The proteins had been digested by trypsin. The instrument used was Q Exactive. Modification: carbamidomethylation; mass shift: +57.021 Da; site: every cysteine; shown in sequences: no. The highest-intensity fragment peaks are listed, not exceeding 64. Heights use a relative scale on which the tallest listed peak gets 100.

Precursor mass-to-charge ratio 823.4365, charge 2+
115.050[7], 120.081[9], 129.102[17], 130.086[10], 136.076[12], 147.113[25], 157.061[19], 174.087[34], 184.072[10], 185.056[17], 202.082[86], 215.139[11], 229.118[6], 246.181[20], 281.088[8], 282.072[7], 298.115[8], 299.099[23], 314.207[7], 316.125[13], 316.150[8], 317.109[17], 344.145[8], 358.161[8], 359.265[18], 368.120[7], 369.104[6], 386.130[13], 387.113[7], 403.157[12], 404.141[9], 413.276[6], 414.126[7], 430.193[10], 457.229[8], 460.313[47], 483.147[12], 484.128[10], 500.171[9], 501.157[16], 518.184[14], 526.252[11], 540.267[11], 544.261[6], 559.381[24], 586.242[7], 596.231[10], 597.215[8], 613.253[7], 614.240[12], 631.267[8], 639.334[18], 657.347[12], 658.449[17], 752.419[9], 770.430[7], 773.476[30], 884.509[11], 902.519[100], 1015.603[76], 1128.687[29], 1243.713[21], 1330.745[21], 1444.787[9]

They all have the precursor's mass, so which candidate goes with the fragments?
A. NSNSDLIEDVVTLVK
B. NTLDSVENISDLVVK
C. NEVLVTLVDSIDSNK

A, sequence NSNSDLIEDVVTLVK. Matched b and y ions per candidate: 18 for A, 3 for B and 1 for C.

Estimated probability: 99%
Ions assigned: 147.11 [y1]; 246.18 [y2]; 359.27 [y3]; 460.31 [y4]; 559.38 [y5]; 658.45 [y6]; 773.48 [y7]; 902.52 [y8]; 1015.60 [y9]; 1128.69 [y10]; 1243.71 [y11]; 1330.75 [y12]; 1444.79 [y13]; 202.08 [b2]; 316.13 [b3]; 403.16 [b4]; 518.18 [b5]; 631.27 [b6]; 129.10 [y1-H2O]; 130.09 [y1-NH3]; 884.51 [y8-H2O]; 184.07 [b2-H2O]; 185.06 [b2-NH3]; 298.12 [b3-H2O]; 299.10 [b3-NH3]; 386.13 [b4-NH3]; 500.17 [b5-H2O]; 501.16 [b5-NH3]; 613.25 [b6-H2O]; 614.24 [b6-NH3]; 174.09 [a2]; 215.14 [internal TL]; 229.12 [internal DL]; 314.21 [internal VTL]; 316.15 [internal SDL]; 317.11 [internal NSD]; 344.15 [internal EDV]; 358.16 [internal IED]; 404.14 [internal SNSD]; 413.28 [internal VVTL]; 430.19 [internal NSDL]; 457.23 [internal IEDV]